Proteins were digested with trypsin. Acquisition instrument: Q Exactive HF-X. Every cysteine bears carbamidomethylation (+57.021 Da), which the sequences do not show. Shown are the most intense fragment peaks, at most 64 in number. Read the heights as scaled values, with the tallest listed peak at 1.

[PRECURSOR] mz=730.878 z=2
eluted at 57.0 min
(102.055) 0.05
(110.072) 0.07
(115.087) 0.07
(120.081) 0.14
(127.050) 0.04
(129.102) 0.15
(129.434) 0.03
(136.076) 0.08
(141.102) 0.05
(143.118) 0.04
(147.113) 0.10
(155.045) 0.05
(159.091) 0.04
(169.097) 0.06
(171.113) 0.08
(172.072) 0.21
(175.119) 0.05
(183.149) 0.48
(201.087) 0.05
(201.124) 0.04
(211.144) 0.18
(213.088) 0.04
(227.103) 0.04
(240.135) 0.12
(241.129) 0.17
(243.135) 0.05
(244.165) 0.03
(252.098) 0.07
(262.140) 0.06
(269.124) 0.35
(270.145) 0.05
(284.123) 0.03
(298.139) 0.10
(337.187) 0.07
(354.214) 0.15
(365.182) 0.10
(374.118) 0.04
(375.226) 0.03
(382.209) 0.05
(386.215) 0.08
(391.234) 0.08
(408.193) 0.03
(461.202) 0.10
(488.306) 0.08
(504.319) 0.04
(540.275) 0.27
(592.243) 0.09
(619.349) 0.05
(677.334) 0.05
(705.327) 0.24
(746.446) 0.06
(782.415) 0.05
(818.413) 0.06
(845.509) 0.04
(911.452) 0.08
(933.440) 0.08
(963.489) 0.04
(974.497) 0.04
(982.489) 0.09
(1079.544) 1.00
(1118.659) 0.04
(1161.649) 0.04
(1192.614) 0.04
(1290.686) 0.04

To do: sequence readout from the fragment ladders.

Precursor at m/z 730.878 and 2+, hence neutral mass 1459.741 Da.

From a start of water plus a proton (19.018), the y ions read from the C-terminal end:
y1 147.113: +128.095 = K
y2 262.140: +115.027 = D
y3 375.226: +113.086 = L/I
y4 488.306: +113.080 = L/I
y5 619.349: +131.043 = M
y6 782.415: +163.066 = Y
y7 911.452: +129.037 = E
y8 982.489: +71.037 = A
y9 1079.544: +97.055 = P
y10 1192.614: +113.070 = L/I
What is left from the last y ion to MH+: 268.13 = residues not identified by this step

b ladder from the N-terminus, baseline proton = 1.007:
b2 172.072: +171.065 = maybe G + N; order not shown
b3 269.124: +97.052 = P
b4 382.209: +113.085 = L/I

Sequence with mass gaps: [171.065]PLPAEYMLLDK. L = Leu or Ile.

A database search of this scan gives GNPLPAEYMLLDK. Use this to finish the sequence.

The gap of 171.065 is GN, calculated 171.064.
The peptide's calculated mass is 1459.738 Da.

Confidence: firm, 99%
Identified fragments:
147.113 y1
262.140 y2
375.226 y3
488.306 y4
619.349 y5
782.415 y6
911.452 y7
982.489 y8
1079.544 y9
540.275 y9^2
1192.614 y10
172.072 b2
269.124 b3
382.209 b4
129.102 y1-H2O
155.045 b2-NH3
252.098 b3-NH3
365.182 b4-NH3
241.129 a3
354.214 a4
141.102 int PA-CO
169.097 int PA
183.149 int PL-CO
201.087 int AE
211.144 int PL
298.139 int PAE
408.193 int YML
461.202 int PAEY
592.243 int PAEYM
705.327 int PAEYML
102.055 imm. E
136.076 imm. Y